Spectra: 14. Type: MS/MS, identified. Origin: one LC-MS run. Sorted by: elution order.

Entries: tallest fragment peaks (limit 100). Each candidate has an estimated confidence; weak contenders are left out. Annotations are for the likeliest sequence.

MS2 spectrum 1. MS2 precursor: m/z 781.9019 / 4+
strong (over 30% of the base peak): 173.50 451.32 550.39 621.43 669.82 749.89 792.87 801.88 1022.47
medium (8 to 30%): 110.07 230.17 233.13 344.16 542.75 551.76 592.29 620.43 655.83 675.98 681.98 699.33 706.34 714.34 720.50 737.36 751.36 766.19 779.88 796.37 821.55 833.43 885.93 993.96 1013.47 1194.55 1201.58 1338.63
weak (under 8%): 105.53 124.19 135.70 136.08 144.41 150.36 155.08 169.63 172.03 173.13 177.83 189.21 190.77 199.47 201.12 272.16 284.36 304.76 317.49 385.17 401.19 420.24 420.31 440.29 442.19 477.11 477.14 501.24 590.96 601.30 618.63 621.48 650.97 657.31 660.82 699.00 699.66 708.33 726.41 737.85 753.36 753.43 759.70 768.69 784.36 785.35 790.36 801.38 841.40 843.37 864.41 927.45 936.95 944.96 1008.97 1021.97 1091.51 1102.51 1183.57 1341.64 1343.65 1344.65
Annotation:
451.32 y1 +K(+304.21)
550.39 y2 +V
621.43 y3 +A
720.50 y4 +V
821.55 y5 +T
420.24 b1 +(+304.21)-D
706.34 b4 +NGD
864.41 b6 +GT
501.24 b7++ +H
1102.51 b8 +T
551.76 b8++
1201.58 b9 +V
601.30 b9++
1338.63 b10 +H
669.82 b10++
751.36 b11++ +Y
801.88 b12++ +T
885.93 b14++ +PA
590.96 b14+++
993.96 b16++ +TD
1022.47 b17++ +G
681.98 b17+++
714.34 b18+++ +P
768.69 b19+++ +Y
542.75 b8-H2O++
1183.57 b9-H2O
592.29 b9-H2O++
660.82 b10-H2O++
792.87 b12-H2O++
841.40 b13-H2O++
927.45 b15-H2O++
1013.47 b17-H2O++
1194.55 b20-NH3++
155.08 internal GP
173.13 internal TV-CO
201.12 internal TV
272.16 internal TVA
385.17 internal PATD
442.19 internal PATDG
110.07 H immonium
136.08 Y immonium
ID: (+304.21)-DNGDGTHTVHYTPATDGPYTVAVK(+304.21) - very high
Share of listed intensity explained: 60% | Bonds covered: 18 of 23 | Source protein: Filamin-C (Flnc, Q8VHX6) | Precursor neutral mass: 3123.578 Da

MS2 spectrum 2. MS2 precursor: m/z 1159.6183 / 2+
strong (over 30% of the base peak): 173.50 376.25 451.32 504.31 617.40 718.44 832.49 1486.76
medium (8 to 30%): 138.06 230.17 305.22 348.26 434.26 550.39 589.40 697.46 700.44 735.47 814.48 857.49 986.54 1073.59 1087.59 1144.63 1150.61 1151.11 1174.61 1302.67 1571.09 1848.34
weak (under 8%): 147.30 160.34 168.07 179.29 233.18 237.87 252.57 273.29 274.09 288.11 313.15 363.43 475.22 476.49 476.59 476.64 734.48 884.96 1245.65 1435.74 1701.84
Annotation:
451.32 y1 +K(+304.21)
550.39 y2 +V
697.46 y3 +F
857.49 y4 +C(+57.02)
986.54 y5 +E
1087.59 y6 +T
1174.61 y7 +S
1245.65 y8 +A
1302.67 y9 +G
1486.76 y11 +PS
1701.84 y13 +TN
376.25 b1 +(+304.21)-A
504.31 b2 +Q
617.40 b3 +I
718.44 b4 +T
832.49 b5 +N
1073.59 b8 +PSG
1144.63 b9 +A
700.44 b4-H2O
814.48 b5-H2O
348.26 a1
589.40 a3
1150.61 p-H2O++
1151.11 p-NH3++
313.15 internal TNP
305.22 tag ion
ID: (+304.21)-AQITNPSGASTEC(+57.02)FVK(+304.21) - very high
Share of listed intensity explained: 71% | Bonds covered: 14 of 15 | Source protein: Filamin-B (Flnb, Q80X90) | Precursor neutral mass: 2317.222 Da

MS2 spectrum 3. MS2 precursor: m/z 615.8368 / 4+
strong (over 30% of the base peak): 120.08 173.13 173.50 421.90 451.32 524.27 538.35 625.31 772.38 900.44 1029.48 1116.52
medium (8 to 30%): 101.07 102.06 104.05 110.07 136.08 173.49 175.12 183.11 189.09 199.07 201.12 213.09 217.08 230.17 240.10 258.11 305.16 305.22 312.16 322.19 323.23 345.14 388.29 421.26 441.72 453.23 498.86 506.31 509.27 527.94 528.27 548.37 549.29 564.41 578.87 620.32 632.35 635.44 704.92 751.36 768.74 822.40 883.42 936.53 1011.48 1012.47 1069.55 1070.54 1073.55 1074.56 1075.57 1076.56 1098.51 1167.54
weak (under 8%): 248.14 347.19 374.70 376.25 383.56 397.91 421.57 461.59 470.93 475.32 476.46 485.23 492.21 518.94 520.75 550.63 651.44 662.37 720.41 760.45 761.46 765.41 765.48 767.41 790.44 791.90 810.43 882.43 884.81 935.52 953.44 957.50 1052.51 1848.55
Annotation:
451.32 y1 +K(+304.21)
498.86 y3++ +LK(+304.21)
578.87 y4++ +C(+57.02)
704.92 y6++ +DH
549.29 b2 +(+304.21)-ED
620.32 b3 +A
751.36 b4 +M
822.40 b5 +A
953.44 b6 +M
1052.51 b7 +V
1167.54 b8 +D
102.06 E immonium
104.05 M immonium
110.07 H immonium
305.22 tag ion
ID: (+304.21)-EDAMAMVDHC(+57.02)LK(+304.21)K(+304.21) - high
Share of listed intensity explained: 15% | Bonds covered: 10 of 12 | Precursor neutral mass: 2459.318 Da

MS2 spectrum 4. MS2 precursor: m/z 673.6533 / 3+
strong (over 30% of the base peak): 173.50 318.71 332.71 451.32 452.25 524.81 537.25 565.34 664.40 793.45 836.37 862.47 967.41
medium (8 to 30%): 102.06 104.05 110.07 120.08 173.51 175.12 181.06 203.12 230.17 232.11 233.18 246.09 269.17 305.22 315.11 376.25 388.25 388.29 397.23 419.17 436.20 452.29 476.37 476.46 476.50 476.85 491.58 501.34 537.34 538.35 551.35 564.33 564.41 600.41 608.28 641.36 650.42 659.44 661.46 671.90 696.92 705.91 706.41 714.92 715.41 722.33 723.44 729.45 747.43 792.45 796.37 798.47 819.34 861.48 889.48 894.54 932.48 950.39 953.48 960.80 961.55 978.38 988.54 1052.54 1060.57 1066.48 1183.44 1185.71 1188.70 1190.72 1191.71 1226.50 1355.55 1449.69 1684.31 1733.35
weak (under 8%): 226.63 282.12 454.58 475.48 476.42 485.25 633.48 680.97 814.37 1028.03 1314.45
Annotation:
175.12 y1 +R
436.20 y3 +C(+57.02)T
537.25 y4 +T
608.28 y5 +A
722.33 y6 +N
836.37 y7 +N
967.41 y8 +M
1066.48 y9 +V
1226.50 y10 +C(+57.02)
1355.55 y11 +E
452.25 b1 +(+304.21)-M(+15.99)
565.34 b2 +I
664.40 b3 +V
793.45 b4 +E
953.48 b5 +C(+57.02)
1052.54 b6 +V
419.17 y3-NH3
819.34 y7-NH3
950.39 y8-NH3
501.34 b2-CH4SO
600.41 b3-CH4SO
729.45 b4-CH4SO
889.48 b5-CH4SO
988.54 b6-CH4SO
537.34 a2
102.06 E immonium
104.05 M immonium
305.22 tag ion
ID: (+304.21)-M(+15.99)IVEC(+57.02)VMNNATC(+57.02)TR - very high
Share of listed intensity explained: 41% | Bonds covered: 12 of 13 | Source protein: Fatty acid-binding protein 5 (Fabp5, Q05816) | Precursor neutral mass: 2017.938 Da

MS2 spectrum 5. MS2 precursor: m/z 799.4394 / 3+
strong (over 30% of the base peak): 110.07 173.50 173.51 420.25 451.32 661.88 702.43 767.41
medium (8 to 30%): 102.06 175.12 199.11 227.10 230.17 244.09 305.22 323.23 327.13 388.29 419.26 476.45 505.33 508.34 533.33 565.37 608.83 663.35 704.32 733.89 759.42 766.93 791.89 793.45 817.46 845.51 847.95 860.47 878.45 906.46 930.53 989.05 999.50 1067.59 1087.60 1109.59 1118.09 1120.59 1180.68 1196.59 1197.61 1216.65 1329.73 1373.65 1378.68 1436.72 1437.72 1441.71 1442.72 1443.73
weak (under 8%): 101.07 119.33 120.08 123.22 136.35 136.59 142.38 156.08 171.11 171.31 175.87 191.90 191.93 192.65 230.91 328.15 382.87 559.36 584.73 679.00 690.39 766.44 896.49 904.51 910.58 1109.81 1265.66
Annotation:
451.32 y1 +K(+304.21)
565.37 y2 +N
702.43 y3 +H
817.46 y4 +D
930.53 y5 +L
1067.59 y6 +H
1180.68 y7 +L
989.05 y14++
420.25 b1 +(+304.21)-D
533.33 b2 +L
759.42 b4 +PE
860.47 b5 +T
1087.60 b7 +LN
1216.65 b8 +E
1329.73 b9 +L
733.89 b10++ +H
847.95 b12++ +LD
505.33 a2
793.45 p-H2O+++
328.15 internal PET
102.06 E immonium
110.07 H immonium
305.22 tag ion
ID: (+304.21)-DLPETLNELHLDHNK(+304.21) - very high
Share of listed intensity explained: 37% | Bonds covered: 12 of 14 | Source protein: Biglycan (Bgn, P28653) | Precursor neutral mass: 2395.296 Da

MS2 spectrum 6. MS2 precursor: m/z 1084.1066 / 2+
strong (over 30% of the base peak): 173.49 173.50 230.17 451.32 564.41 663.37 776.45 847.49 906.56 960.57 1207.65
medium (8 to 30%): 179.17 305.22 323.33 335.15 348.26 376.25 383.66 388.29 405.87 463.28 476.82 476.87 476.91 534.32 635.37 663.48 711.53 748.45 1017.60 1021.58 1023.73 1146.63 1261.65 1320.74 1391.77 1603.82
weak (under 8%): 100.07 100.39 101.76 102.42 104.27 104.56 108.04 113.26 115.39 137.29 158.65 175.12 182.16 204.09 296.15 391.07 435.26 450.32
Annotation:
451.32 y1 +K(+304.21)
1207.65 y7
1320.74 y8 +L
1391.77 y9 +A
534.32 b2 +(+304.21)-QT
776.45 b4 +LE
847.49 b5 +A
960.57 b6 +L
663.37 y3-NH3
748.45 a4
305.22 tag ion
ID: (+304.21)-QTLEALNYLHDNK(+304.21) - high
Share of listed intensity explained: 39% | Bonds covered: 5 of 12 | Source protein: STE20-like serine/threonine-protein kinase (Slk, O54988) | Precursor neutral mass: 2166.199 Da

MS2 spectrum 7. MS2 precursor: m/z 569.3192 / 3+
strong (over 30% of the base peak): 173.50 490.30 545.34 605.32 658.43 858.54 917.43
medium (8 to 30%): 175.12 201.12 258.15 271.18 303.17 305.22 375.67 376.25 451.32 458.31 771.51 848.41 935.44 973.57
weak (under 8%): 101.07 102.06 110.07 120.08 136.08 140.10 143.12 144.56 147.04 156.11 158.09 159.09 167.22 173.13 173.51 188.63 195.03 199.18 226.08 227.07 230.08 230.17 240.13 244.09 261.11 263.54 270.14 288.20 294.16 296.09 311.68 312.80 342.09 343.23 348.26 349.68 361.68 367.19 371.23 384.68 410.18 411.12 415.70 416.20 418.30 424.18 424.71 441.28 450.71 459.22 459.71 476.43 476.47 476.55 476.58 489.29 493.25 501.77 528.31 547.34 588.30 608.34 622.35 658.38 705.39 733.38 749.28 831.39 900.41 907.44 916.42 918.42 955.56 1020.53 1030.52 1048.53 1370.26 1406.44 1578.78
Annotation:
175.12 y1 +R
288.20 y2 +L
458.31 y4 +GI
545.34 y5 +S
658.43 y6 +I
771.51 y7 +L
858.54 y8 +S
973.57 y9 +D
376.25 b1 +(+304.21)-A
490.30 b2 +N
605.32 b3 +D
733.38 b4 +Q
848.41 b5 +D
935.44 b6 +S
1048.53 b7 +L
158.09 y1-NH3
271.18 y2-NH3
441.28 y4-NH3
528.31 y5-NH3
955.56 y9-H2O
588.30 b3-NH3
831.39 b5-NH3
917.43 b6-H2O
918.42 b6-NH3
1030.52 b7-H2O
348.26 a1
705.39 a4
1020.53 a7
173.13 internal SL-CO
201.12 internal SL
230.08 internal ND
240.13 internal ISG-H2O
244.09 internal DQ
258.15 internal ISG
371.23 internal LISG
101.07 Q immonium
305.22 tag ion
ID: (+304.21)-ANDQDSLISGILR - very high
Share of listed intensity explained: 68% | Bonds covered: 11 of 12 | Source protein: TBC1 domain family member 15 (Tbc1d15, Q9CXF4) | Precursor neutral mass: 1704.936 Da

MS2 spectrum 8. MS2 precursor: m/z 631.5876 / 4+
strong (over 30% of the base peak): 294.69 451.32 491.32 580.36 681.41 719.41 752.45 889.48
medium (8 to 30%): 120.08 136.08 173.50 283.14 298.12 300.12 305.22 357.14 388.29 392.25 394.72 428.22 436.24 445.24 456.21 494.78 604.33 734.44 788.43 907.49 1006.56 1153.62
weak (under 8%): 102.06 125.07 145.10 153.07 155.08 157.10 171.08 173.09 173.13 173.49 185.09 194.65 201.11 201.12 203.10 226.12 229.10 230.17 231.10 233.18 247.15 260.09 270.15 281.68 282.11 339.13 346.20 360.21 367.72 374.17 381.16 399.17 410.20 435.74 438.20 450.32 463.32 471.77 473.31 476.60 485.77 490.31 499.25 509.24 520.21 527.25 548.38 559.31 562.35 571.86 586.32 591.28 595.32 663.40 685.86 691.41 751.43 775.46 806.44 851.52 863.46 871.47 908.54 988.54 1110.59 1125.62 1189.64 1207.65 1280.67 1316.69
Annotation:
451.32 y1 +K(+304.21)
580.36 y2 +E
681.41 y3 +T
752.45 y4 +A
851.52 y5 +V
908.54 y6 +G
1110.59 y8 +SD
1207.65 y9 +P
604.33 y9++
685.86 y10++ +Y
392.25 b1 +(+304.21)-S
491.32 b2 +V
719.41 b4 +PM
806.44 b5 +S
907.49 b6 +T
1006.56 b7 +V
1153.62 b8 +F
1316.69 b9 +Y
562.35 y2-H2O
281.68 y2-H2O++
663.40 y3-H2O
734.44 y4-H2O
367.72 y4-H2O++
1189.64 y9-H2O
595.32 y9-H2O++
473.31 b2-H2O
788.43 b5-H2O
889.48 b6-H2O
988.54 b7-H2O
463.32 a2
1125.62 a8
145.10 internal AT-CO
155.08 internal AT-H2O
157.10 internal GV
173.09 internal AT
173.13 internal TV-CO
185.09 internal PS
201.11 internal PM-CO
201.12 internal TV
203.10 internal TE-CO
229.10 internal PM
231.10 internal TE
247.15 internal VF
260.09 internal SDG
282.11 internal PSD-H2O
300.12 internal PSD
357.14 internal PSDG
410.20 internal VFY
456.21 internal PSDGV
527.25 internal PSDGVA
102.06 E immonium
120.08 F immonium
136.08 Y immonium
305.22 tag ion
ID: (+304.21)-SVPMSTVFYPSDGVATEK(+304.21) - very high
Share of listed intensity explained: 69% | Bonds covered: 15 of 17 | Source protein: Transketolase (Tkt, P40142) | Precursor neutral mass: 2522.321 Da

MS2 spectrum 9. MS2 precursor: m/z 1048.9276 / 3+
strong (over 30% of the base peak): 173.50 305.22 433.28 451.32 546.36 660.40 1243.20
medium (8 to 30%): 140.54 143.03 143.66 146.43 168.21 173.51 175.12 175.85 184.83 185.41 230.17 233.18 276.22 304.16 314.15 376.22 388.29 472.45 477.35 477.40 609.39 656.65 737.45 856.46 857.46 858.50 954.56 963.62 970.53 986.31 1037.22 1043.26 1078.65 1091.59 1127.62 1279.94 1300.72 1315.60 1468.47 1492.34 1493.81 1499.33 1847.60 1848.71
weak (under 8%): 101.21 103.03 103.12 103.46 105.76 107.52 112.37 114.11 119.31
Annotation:
451.32 y1 +K(+304.21)
609.39 y3 +SA
737.45 y4 +Q
963.62 y6 +LL
1078.65 y7 +D
1243.20 y17++
433.28 b1 +(+304.21)-Q
546.36 b2 +I
660.40 b3 +N
858.50 b5 +PT
1091.59 b14++
954.56 b6-NH3
1043.26 p-NH3+++
305.22 tag ion
ID: (+304.21)-QINPTLGSQEDFK(+304.21)DLLQSAK(+304.21) - high
Share of listed intensity explained: 41% | Bonds covered: 9 of 19 | Source protein: Amino acid transporter heavy chain SLC3A2 (Slc3a2, P10852) | Precursor neutral mass: 3143.761 Da

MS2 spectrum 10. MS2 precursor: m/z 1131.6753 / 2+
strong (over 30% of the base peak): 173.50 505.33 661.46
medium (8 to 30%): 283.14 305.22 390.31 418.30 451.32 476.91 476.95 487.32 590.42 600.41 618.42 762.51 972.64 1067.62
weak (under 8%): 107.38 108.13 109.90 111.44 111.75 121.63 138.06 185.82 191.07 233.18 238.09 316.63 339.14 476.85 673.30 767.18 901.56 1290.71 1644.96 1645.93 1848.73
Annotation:
451.32 y1 +K(+304.21)
661.46 y3 +PL
762.51 y4 +T
972.64 y6 +PI
418.30 b1 +(+304.21)-I
505.33 b2 +S
618.42 b3 +L
1290.71 b10
487.32 b2-H2O
600.41 b3-H2O
390.31 a1
590.42 a3
283.14 internal PGQ
305.22 tag ion
ID: (+304.21)-ISLPGQMTGTPITPLK(+304.21) - high
Share of listed intensity explained: 55% | Bonds covered: 7 of 15 | Source protein: Golgi reassembly-stacking protein 2 (Gorasp2, Q99JX3) | Precursor neutral mass: 2261.336 Da

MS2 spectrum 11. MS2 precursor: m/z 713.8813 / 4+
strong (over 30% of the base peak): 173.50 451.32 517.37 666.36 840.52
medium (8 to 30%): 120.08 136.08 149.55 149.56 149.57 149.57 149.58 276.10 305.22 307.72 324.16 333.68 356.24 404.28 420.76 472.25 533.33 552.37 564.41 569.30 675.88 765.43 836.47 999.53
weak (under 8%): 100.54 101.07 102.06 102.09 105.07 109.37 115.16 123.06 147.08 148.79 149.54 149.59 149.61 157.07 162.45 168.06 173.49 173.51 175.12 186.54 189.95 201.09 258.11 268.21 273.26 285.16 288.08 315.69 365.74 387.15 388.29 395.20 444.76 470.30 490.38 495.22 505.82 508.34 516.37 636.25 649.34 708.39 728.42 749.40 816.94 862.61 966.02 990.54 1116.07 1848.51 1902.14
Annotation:
175.12 y1 +R
472.25 y4 +PAE
569.30 y5 +P
285.16 y5++
666.36 y6 +P
333.68 y6++
765.43 y7 +V
836.47 y8 +A
999.53 y9 +Y
404.28 b1 +(+304.21)-V
517.37 b2 +L
840.52 b5 +PPE
649.34 y6-NH3
288.08 internal DDG
324.16 internal PPE
387.15 internal VDDG
395.20 internal PPAE
102.06 E immonium
136.08 Y immonium
305.22 tag ion
ID: (+304.21)-VLPPEVADGSVVDDGVYAVPPPAER - high
Share of listed intensity explained: 43% | Bonds covered: 10 of 24 | Source protein: Breast cancer anti-estrogen resistance protein 1 (Bcar1, Q61140) | Precursor neutral mass: 2851.496 Da

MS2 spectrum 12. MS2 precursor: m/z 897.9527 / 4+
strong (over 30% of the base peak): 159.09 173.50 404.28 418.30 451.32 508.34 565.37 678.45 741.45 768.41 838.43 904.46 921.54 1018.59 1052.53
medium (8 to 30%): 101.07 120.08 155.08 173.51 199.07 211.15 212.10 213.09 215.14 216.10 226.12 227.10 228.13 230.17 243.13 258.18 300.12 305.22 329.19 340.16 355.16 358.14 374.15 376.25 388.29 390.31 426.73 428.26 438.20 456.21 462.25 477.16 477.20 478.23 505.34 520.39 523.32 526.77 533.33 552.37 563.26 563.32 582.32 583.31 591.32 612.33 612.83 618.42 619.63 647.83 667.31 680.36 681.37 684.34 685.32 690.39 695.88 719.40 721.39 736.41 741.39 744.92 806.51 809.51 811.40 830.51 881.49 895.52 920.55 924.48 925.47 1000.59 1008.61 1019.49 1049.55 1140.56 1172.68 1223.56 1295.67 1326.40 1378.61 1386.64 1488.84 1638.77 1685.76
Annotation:
451.32 y1 +K(+304.21)
565.37 y2 +N
678.45 y3 +I
806.51 y4 +Q
920.55 y5 +N
1488.84 y10
744.92 y10++
404.28 b1 +(+304.21)-V
533.33 b2 +E
680.36 b3 +M(+15.99)
838.43 b5 +GT
925.47 b6 +S
1140.56 b8 +SQ
736.41 y10-NH3++
505.34 a2
355.16 internal PQE
358.14 internal QND
456.21 internal PQET
101.07 Q immonium
159.09 W immonium
305.22 tag ion
ID: (+304.21)-VEM(+15.99)GTSSQNDVDMSWIPQETLNQINK(+304.21) - high
Share of listed intensity explained: 29% | Bonds covered: 12 of 25 | Source protein: Translocon-associated protein subunit alpha (Ssr1, Q9CY50) | Precursor neutral mass: 3587.782 Da
Probably mixed in: (+304.21)-LPPEPGLPDSYGFDYPTDVGPR (3+, m/z 898.45): y3 329.19, y4 428.26, y7 741.39, b4 741.45, b6 895.52, y8 904.46, b7 1008.61, y9 1019.49, y12 1386.64, y15 1685.76

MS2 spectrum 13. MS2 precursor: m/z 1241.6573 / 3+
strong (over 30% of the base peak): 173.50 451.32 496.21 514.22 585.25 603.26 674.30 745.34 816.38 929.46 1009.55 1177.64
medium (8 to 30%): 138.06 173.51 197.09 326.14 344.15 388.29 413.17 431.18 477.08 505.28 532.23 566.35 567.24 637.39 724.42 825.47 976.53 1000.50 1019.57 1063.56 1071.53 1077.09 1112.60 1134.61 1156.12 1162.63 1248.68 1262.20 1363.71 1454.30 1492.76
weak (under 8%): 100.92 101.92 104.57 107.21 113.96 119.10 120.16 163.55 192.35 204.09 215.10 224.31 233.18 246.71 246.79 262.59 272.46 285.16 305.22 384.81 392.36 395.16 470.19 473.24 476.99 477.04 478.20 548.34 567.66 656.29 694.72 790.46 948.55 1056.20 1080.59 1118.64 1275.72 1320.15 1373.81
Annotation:
451.32 y1 +K(+304.21)
566.35 y2 +D
637.39 y3 +A
724.42 y4 +S
825.47 y5 +T
1009.55 y7 +PS
505.28 y7++
1080.59 y8 +A
1177.64 y9 +P
1248.68 y10 +A
1363.71 y11 +D
1492.76 y12 +E
1019.57 y14++ +K(+304.21)I
1077.09 y15++ +D
1112.60 y16++ +A
1156.12 y17++ +S
1262.20 y19++ +LV
1454.30 y23++
215.10 b2 +(+42.01)-AT
344.15 b3 +E
431.18 b4 +S
532.23 b5 +T
603.26 b6 +A
674.30 b7 +A
745.34 b8 +A
816.38 b9 +A
929.46 b10 +I
1000.50 b11 +A
1071.53 b12 +A
548.34 y2-H2O
1063.56 y8-NH3
197.09 b2-H2O
326.14 b3-H2O
413.17 b4-H2O
514.22 b5-H2O
585.25 b6-H2O
656.29 b7-H2O
285.16 internal AAAA
790.46 internal DK(+304.21)IE
305.22 tag ion
ID: (+42.01)-ATESTAAAAIAAELVSADK(+304.21)IEDAPAPSTSADK(+304.21) - very high
Share of listed intensity explained: 74% | Bonds covered: 27 of 31 | Source protein: Nuclear autoantigenic sperm protein (Nasp, Q99MD9) | Precursor neutral mass: 3721.950 Da

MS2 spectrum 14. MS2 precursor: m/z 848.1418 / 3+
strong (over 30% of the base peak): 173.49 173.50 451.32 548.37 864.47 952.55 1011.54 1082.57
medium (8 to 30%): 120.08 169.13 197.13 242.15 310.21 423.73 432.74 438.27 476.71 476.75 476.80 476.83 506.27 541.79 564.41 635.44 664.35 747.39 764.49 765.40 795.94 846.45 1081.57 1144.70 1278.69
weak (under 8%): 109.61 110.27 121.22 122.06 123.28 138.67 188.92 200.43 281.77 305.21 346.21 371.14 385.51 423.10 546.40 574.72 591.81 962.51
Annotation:
451.32 y1 +K(+304.21)
564.41 y2 +L
635.44 y3 +A
764.49 y4 +E
952.55 y6 +GM
664.35 b3 +(+304.21)-ETE
765.40 b4 +T
864.47 b5 +V
1011.54 b6 +F
1082.57 b7 +A
1278.69 b9 +PV
747.39 b4-H2O
846.45 b5-H2O
169.13 internal PV-CO
197.13 internal PV
242.15 internal IQ
310.21 internal PVI
438.27 internal PVIQ
120.08 F immonium
305.21 tag ion
ID: (+304.21)-ETETVFAPVIQAGMEALK(+304.21) - very high
Share of listed intensity explained: 55% | Bonds covered: 11 of 17 | Source protein: SEC24 homolog C, COPII coat complex component (Sec24c, G3X972) | Precursor neutral mass: 2541.404 Da

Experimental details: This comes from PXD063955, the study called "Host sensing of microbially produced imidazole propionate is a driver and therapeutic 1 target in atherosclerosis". Sample organism: Mus musculus. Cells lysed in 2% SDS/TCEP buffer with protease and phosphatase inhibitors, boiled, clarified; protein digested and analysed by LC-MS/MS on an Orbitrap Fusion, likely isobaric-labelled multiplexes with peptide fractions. Protease for the digest: trypsin. The measurements used Orbitrap Fusion as the mass spectrometer and HCD for fragmentation.